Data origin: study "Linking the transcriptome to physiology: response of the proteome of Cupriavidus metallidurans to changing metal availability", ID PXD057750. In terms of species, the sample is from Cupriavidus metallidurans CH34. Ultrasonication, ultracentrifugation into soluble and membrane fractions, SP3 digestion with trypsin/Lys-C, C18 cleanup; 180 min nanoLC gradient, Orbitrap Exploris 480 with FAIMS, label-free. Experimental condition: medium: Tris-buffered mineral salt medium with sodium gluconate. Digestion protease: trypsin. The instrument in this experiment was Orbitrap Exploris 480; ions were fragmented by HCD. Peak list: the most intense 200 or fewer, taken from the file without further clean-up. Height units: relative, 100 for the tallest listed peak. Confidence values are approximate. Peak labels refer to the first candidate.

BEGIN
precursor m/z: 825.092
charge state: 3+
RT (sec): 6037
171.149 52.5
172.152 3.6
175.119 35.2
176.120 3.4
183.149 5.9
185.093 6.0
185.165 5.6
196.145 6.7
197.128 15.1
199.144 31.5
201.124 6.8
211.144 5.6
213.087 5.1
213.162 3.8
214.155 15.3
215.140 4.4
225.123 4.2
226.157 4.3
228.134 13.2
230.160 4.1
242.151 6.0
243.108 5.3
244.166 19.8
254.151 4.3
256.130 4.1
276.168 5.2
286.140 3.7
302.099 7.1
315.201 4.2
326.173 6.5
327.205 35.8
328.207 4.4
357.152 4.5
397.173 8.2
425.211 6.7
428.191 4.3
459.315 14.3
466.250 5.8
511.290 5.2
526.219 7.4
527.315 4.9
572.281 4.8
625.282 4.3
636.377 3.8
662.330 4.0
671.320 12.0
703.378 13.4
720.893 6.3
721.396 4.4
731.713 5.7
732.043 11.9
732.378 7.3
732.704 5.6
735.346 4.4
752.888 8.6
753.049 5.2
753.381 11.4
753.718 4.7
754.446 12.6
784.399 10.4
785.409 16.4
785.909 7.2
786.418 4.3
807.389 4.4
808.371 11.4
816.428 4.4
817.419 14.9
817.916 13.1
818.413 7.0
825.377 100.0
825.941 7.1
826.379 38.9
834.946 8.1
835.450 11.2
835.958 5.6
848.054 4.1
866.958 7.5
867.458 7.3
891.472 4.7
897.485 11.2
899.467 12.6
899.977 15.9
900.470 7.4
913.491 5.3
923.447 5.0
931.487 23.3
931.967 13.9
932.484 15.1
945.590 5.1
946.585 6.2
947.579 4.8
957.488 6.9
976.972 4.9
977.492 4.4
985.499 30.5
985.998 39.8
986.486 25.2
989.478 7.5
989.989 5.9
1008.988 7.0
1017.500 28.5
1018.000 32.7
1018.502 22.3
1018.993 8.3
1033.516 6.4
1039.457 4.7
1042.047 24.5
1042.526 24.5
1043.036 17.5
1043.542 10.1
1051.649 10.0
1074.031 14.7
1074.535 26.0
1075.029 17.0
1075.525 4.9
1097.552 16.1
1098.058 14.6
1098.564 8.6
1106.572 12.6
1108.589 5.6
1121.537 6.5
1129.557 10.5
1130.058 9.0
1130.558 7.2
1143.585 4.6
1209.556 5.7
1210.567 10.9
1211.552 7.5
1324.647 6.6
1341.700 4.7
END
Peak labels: 171.149 a2, 172.152 a2 13C, 175.119 y1, 176.120 y1 13C, 199.144 b2, 230.160 y3 2+, 286.140 int(LGD), 302.099 int(GDE), 327.205 b3, 328.207 b3 13C, 459.315 y3, 466.250 y7 2+, 703.378 y5, 720.893 y12-CH4SO 2+, 721.396 y12-CH4SO 2+ 13C, 752.888 y12 2+, 785.409 y13-CH4SO 2+, 785.909 y13-CH4SO 2+ 13C, 786.418 y13-CH4SO 2+ 13C2, 817.419 y13 2+, 817.916 y13 2+ 13C, 818.413 y13 2+ 13C2, 834.946 y14-CH4SO 2+, 835.450 y14-CH4SO 2+ 13C, 835.958 y14-CH4SO 2+ 13C2, 866.958 y14 2+, 867.458 y14 2+ 13C, 913.491 y7-H2O, 931.487 y7, 932.484 y7 13C, 1008.988 y17-NH3 2+, 1017.500 y17 2+, 1018.000 y17 2+ 13C, 1018.502 y17 2+ 13C2, 1074.031 y18 2+, 1074.535 y18 2+ 13C, 1075.029 y18 2+ 13C2, 1075.525 y18 2+ 13C3, 1129.557 y19-NH3 2+, 1130.058 y19-NH3 2+ 13C, 1130.558 y19-NH3 2+ 13C2, 1341.700 y11-CH4SO
Putative peptide: VVQLGDEVEVM(ox)VLDIDEDKRR
Estimated confidence: 0.99
PTMs: oxidation on M11
Theoretical neutral mass: 2472.2530 Da
Bonds covered: 10 of 20
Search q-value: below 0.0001
Source protein: 30S ribosomal protein S1 (rpsA, Q1LQG8)
Residues: 326-346
Stretches of unproven order: G5-E7, V10-D14, I15-D16, E17-D18, K19-R20